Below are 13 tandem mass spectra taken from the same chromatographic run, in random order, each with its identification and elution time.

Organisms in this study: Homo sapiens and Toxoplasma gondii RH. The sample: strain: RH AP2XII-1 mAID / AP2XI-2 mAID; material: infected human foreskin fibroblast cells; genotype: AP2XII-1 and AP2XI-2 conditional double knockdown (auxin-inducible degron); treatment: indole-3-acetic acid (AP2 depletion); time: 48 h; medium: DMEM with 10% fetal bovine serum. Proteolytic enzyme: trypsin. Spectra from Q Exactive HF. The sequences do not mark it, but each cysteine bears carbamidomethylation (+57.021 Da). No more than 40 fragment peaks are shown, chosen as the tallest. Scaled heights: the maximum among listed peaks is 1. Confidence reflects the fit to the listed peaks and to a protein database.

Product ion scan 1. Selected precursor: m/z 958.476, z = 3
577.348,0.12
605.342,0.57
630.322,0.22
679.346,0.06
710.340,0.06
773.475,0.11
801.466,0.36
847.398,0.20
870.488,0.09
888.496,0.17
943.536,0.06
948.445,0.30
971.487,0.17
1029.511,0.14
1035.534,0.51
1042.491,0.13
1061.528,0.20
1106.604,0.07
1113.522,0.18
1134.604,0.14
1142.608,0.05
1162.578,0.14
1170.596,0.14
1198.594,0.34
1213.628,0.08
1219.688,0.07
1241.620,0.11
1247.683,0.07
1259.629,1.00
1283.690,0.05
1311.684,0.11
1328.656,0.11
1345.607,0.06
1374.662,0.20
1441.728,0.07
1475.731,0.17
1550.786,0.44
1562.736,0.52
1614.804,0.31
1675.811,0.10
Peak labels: 710.34: y6, 847.40: y7 +H, 948.45: y8 +T, 1061.53: y9 +L, 1162.58: y10 +T, 1259.63: y11 +P, 630.32: y11++, 1374.66: y12 +D, 1562.74: y14 +ST, 1675.81: y15 +L, 605.34: b5, 801.47: b7 +PV, 888.50: b8 +S, 1035.53: b9 +M[+15.9949], 1198.59: b10 +Y, 1311.68: b11 +L, 1614.80: b14 +STD, 1241.62: y11-H2O, 870.49: b8-H2O, 1134.60: b10-CH4SO, 1247.68: b11-CH4SO, 1550.79: b14-CH4SO, 577.35: a5, 773.48: a7, 1170.60: a10, 1283.69: a11, 679.35: int PTLTHE
Candidate sequences:
* RATYIPVSM[+15.9949]YLSTDPTLTHEYEAAK - confident
RT: 157.9 min

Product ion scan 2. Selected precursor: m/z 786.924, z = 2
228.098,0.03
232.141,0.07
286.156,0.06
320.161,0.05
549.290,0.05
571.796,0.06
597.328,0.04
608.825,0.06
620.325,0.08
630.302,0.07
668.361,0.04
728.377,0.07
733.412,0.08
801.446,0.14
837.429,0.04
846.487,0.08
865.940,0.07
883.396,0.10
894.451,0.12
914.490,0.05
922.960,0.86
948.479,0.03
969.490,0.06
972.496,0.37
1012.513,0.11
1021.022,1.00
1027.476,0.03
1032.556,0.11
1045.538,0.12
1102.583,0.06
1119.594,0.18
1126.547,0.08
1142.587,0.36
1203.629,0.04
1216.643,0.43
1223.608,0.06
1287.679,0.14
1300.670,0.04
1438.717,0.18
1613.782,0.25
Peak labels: 549.29: y5, 620.33: y6 +A, 733.41: y7 +L, 846.49: y8 +L, 1032.56: y10 +GE, 1119.59: y11 +S, 1216.64: y12 +P, 608.83: y12++, 1287.68: y13 +A, 286.16: b2 +VW, 728.38: y14-H2O++, 597.33: int PSGELL
Candidate sequences:
* VWAPSGELLASVDTK - probable
Likely co-fragmented peptide: VYGLPPTASWQDLK [z=2] - 320.16: b3, 948.48: y8, 1045.54: y9, 1142.59: y10
RT: 162.3 min

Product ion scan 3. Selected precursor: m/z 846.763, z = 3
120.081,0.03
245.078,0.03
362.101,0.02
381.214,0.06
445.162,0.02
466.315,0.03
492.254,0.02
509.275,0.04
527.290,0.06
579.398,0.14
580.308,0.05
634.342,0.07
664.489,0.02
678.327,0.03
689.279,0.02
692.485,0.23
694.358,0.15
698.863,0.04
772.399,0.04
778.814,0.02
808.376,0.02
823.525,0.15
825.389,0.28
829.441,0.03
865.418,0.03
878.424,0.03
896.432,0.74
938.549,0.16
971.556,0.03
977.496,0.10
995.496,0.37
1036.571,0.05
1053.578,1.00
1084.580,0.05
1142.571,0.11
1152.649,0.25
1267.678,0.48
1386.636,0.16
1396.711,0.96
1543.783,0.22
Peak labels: 381.21: y3 +SFK, 509.28: y4 +Q, 580.31: y5 +A, 694.36: y6 +N, 825.39: y7 +M, 896.43: y8 +A, 995.50: y9 +V, 1142.57: y10 +F, 1386.64: y12 +DE, 466.32: b4, 579.40: b5 +L, 692.49: b6 +L, 823.53: b7 +M, 938.55: b8 +D, 1053.58: b9 +D, 527.29: b9++, 1152.65: b10 +V, 1267.68: b11 +D, 634.34: b11++, 1396.71: b12 +E, 698.86: b12++, 1543.78: b13 +F, 772.40: b13++, 492.25: y4-NH3, 808.38: y7-NH3, 878.42: y8-H2O, 977.50: y9-H2O, 664.49: a6, 245.08: int DE, 362.10: int MDD, 120.08: imm. F
Candidate sequences:
* RPVLLLMDDVDEFVAMNAQSFK - confident
RT: 357.4 min

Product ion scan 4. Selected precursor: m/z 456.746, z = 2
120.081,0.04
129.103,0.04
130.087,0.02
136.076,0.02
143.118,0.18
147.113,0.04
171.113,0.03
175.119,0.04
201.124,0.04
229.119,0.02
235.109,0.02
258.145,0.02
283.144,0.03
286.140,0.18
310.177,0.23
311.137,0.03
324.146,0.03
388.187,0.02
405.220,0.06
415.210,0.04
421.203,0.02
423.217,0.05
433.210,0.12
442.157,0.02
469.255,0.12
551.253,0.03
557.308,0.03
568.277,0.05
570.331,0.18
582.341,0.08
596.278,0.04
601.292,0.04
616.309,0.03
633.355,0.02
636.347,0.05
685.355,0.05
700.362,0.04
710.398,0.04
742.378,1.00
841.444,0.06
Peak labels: 147.11: y1 +K, 310.18: y2 +Y, 570.33: y4 +LF, 685.36: y5 +D, 742.38: y6 +G, 841.44: y7 +V, 171.11: b2 +AV, 129.10: y1-H2O, 130.09: y1-NH3, 143.12: a2, 201.12: int DL-CO, 229.12: int DL, 286.14: int GDL, 433.21: int GDLF, 120.08: imm. F, 136.08: imm. Y
Candidate sequences:
* AVGDLFYK - confident
RT: 83.6 min

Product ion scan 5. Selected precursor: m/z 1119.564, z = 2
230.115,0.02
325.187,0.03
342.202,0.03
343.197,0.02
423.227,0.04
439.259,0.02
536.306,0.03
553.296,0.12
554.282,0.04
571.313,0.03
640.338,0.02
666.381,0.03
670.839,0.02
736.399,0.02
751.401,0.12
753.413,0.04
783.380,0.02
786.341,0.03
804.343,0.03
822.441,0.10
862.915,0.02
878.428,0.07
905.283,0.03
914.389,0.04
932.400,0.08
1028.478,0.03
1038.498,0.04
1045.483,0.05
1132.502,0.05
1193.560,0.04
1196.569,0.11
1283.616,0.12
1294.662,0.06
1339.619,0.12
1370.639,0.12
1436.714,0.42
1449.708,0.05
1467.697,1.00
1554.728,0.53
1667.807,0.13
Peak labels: 423.23: y3 +FEK, 536.31: y4 +I, 751.40: y6 +SQ, 822.44: y7 +A, 1038.50: y9 +SE, 1196.57: y11 +GT, 1283.62: y12 +S, 1370.64: y13 +S, 1467.70: y14 +P, 1554.73: y15 +S, 1667.81: y16 +L, 230.12: b2 +QT, 343.20: b3 +L, 571.31: b5 +LD, 1449.71: y14-H2O, 325.19: b3-H2O, 439.26: b4-NH3, 553.30: b5-H2O, 554.28: b5-NH3, 666.38: b6-H2O, 753.41: b7-H2O, 342.20: int LLD
Candidate sequences:
* QTLLDLSPSSGTSEASQIFEK - confident
RT: 196.1 min

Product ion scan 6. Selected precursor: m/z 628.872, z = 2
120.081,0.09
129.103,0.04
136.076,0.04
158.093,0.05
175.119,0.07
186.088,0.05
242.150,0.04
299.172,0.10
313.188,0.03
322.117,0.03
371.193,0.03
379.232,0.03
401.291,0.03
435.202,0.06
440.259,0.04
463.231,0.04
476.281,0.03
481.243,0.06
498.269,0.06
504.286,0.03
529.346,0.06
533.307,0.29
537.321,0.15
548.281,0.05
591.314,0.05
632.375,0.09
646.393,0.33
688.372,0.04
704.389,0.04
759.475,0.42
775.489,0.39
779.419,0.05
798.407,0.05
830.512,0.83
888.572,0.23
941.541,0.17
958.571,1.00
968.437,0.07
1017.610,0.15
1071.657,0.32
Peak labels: 175.12: y1 +R, 476.28: y4 +TVT, 533.31: y5 +G, 646.39: y6 +L, 759.48: y7 +L, 830.51: y8 +A, 958.57: y9 +Q, 1071.66: y10 +L, 186.09: b2 +NA, 299.17: b3 +L, 498.27: b5 +QA, 941.54: y9-NH3, 481.24: b5-NH3, 158.09: a2, 242.15: int LQ, 313.19: int ALQ
Candidate sequences:
* NALQALLGTVTR - confident
RT: 247.8 min

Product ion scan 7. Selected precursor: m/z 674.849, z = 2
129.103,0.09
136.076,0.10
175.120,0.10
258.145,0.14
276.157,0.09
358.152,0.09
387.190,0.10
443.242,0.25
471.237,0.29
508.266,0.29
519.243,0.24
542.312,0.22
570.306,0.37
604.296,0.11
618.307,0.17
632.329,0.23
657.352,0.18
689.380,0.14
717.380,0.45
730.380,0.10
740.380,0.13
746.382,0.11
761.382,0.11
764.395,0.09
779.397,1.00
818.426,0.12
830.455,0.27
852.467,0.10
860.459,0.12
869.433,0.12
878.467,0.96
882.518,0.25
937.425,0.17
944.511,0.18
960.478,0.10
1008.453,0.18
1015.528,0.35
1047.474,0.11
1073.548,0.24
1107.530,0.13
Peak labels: 276.16: y2 +EK, 519.24: y4 +NE, 632.33: y5 +I, 779.40: y6 +F, 878.47: y7 +V, 1015.53: y8 +H, 508.27: y8++, 618.31: y10++ +GY, 471.24: b4, 570.31: b5 +V, 717.38: b6 +F, 830.46: b7 +I, 944.51: b8 +N, 1073.55: b9 +E, 129.10: y1-H2O, 258.15: y2-H2O, 387.19: y3-H2O, 761.38: y6-H2O, 860.46: y7-H2O, 443.24: a4, 542.31: a5, 689.38: a6, 358.15: int GYH, 136.08: imm. Y
Candidate sequences:
* LGYHVFINEEK - confident
RT: 71.0 min

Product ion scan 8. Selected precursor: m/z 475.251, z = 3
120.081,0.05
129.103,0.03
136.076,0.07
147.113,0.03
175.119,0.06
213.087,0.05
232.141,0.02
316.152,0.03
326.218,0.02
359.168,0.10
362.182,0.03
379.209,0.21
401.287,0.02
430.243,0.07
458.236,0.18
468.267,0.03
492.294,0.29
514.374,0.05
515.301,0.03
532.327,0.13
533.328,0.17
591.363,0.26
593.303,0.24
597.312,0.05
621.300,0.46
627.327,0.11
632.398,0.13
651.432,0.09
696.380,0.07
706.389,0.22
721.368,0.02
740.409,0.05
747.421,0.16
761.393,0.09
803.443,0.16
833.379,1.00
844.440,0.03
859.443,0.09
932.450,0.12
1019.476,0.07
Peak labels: 175.12: y1 +R, 232.14: y2 +G, 379.21: y3 +F, 492.29: y4 +L, 591.36: y5 +V, 706.39: y6 +D, 803.44: y7 +P, 359.17: b3 +SRD, 458.24: b4 +V, 621.30: b5 +Y, 833.38: b7 +PD, 932.45: b8 +V, 362.18: y3-NH3, 430.24: a4, 593.30: a5, 213.09: int PD, 120.08: imm. F, 136.08: imm. Y
Candidate sequences:
* SRDVYPDVLFGR - confident
RT: 122.1 min

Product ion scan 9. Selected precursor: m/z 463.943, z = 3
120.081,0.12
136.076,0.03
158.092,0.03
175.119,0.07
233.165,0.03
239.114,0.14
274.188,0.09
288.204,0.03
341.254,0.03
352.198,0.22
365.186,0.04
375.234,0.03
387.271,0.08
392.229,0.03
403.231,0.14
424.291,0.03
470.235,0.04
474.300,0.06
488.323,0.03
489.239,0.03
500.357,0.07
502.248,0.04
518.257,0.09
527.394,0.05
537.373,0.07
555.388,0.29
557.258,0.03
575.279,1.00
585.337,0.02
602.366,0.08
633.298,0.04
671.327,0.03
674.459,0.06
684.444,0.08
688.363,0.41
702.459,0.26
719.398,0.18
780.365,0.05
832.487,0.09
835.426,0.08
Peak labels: 175.12: y1 +R, 274.19: y2 +V, 403.23: y3 +E, 518.26: y4 +D, 575.28: y5 +G, 688.36: y6 +L, 835.43: y7 +F, 341.25: b3 +KLV, 555.39: b5 +TL, 702.46: b6 +F, 158.09: y1-NH3, 424.29: b4-H2O, 537.37: b5-H2O, 684.44: b6-H2O, 527.39: a5, 674.46: a6, 120.08: imm. F
Candidate sequences:
* KLVTLFLGDEVR - confident
RT: 154.6 min

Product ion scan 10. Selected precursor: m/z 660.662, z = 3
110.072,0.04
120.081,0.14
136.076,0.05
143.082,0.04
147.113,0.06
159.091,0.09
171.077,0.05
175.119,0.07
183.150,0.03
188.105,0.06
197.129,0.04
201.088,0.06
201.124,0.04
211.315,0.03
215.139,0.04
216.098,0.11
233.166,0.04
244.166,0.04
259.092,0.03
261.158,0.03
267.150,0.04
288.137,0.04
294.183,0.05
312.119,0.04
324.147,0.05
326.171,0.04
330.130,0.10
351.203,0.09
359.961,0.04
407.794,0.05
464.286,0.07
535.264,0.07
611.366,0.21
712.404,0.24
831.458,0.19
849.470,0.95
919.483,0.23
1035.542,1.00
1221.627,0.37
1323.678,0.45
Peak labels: 147.11: y1 +K, 294.18: y2 +F, 351.20: y3 +G, 464.29: y4 +L, 611.37: y5 +F, 712.40: y6 +T, 849.47: y7 +H, 1035.54: y8 +W, 1221.63: y9 +W, 216.10: b2 +NT, 831.46: y7-H2O, 188.11: a2, 197.13: int IT-H2O, 201.09: int AE, 215.14: int IT, 233.17: int FL-CO, 259.09: int EE, 261.16: int FL, 288.14: int TW, 312.12: int AEE-H2O, 324.15: int WH, 330.13: int AEE, 110.07: imm. H, 120.08: imm. F, 159.09: imm. W
Candidate sequences:
* NTAEEITWWHTFLGFK - confident
RT: 301.7 min

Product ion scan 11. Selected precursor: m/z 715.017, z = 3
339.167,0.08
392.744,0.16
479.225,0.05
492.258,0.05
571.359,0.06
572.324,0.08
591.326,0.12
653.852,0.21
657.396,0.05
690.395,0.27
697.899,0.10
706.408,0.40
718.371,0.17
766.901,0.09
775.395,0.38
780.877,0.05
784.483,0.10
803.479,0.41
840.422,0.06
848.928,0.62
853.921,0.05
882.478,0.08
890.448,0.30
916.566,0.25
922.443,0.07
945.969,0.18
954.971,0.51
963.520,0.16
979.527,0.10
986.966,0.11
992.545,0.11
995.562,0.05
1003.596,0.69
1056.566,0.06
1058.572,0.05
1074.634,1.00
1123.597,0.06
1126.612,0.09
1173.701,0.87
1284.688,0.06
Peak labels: 571.36: y5, 784.48: y7 +GR, 392.74: y7++, 572.32: y10++ +MLD, 653.85: y11++ +Y, 718.37: y12++ +E, 775.40: y13++ +N, 848.93: y14++ +F, 922.44: y15++ +M[+15.9949], 986.97: y16++ +E, 882.48: y8-NH3, 995.56: y9-NH3, 1126.61: y10-NH3, 840.42: y14-NH3++, 890.45: y15-CH4SO++, 954.97: y16-CH4SO++
Candidate sequences:
* AVEM[+15.9949]FNEYMLDGRPISVR - confident
Likely co-fragmented peptide: QQVASLIVVYGPR [z=2] - 492.26: y4, 591.33: y5, 690.40: y6, 803.48: y7, 916.57: y8, 1003.60: y9, 1074.63: y10, 1173.70: y11
RT: 141.7 min

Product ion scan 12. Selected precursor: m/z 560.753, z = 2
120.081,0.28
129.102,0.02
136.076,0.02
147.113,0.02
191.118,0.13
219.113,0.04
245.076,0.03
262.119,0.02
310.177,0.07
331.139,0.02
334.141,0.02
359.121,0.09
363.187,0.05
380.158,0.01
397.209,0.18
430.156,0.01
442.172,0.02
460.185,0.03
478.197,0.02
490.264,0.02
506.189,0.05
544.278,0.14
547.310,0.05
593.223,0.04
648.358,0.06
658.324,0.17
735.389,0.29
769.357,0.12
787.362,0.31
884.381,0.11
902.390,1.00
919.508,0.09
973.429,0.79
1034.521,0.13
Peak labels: 147.11: y1 +K, 310.18: y2 +Y, 397.21: y3 +S, 544.28: y4 +F, 658.32: y5 +N, 787.36: y6 +E, 902.39: y7 +D, 973.43: y8 +A, 219.11: b2 +FA, 334.14: b3 +D, 129.10: y1-H2O, 769.36: y6-H2O, 884.38: y7-H2O, 191.12: a2, 245.08: int DE, 262.12: int NF, 359.12: int DEN, 430.16: int ADEN, 478.20: int ENFS, 506.19: int DENF, 120.08: imm. F, 136.08: imm. Y
Candidate sequences:
* FADENFSYK - confident
Likely co-fragmented peptide: EAALSTALSEK [z=2] - 363.19: y3, 547.31: y5, 648.36: y6, 735.39: y7, 919.51: y9
RT: 59.0 min

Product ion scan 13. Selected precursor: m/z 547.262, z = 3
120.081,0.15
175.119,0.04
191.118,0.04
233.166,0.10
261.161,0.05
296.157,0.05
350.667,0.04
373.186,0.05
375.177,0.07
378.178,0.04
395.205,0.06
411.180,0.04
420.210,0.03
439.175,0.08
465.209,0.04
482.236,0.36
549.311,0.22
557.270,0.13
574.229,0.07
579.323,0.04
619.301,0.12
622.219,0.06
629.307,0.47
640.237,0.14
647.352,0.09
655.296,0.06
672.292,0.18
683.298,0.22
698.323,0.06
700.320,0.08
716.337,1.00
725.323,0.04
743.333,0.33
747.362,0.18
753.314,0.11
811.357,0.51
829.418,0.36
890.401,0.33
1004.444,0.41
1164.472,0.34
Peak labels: 175.12: y1 +R, 395.21: y3 +YG, 482.24: y4 +S, 629.31: y5 +F, 716.34: y6 +S, 829.42: y7 +L, 439.18: b4, 683.30: b6 +PF, 811.36: b7 +Q, 378.18: y3-NH3, 465.21: y4-NH3, 698.32: y6-H2O, 375.18: b4-CH4SO, 619.30: b6-CH4SO, 747.36: b7-CH4SO, 411.18: a4, 373.19: int PFQ, 120.08: imm. F
Candidate sequences:
* M[+15.9949]GPHPFQLSFSYGR - confident
Likely co-fragmented peptide: LFAFCNFADHDSAK [z=3] - 261.16: b2, 420.21: y4, 557.27: y5, 672.29: y6, 743.33: y7, 890.40: y8, 1004.44: y9, 1164.47: y10
RT: 131.1 min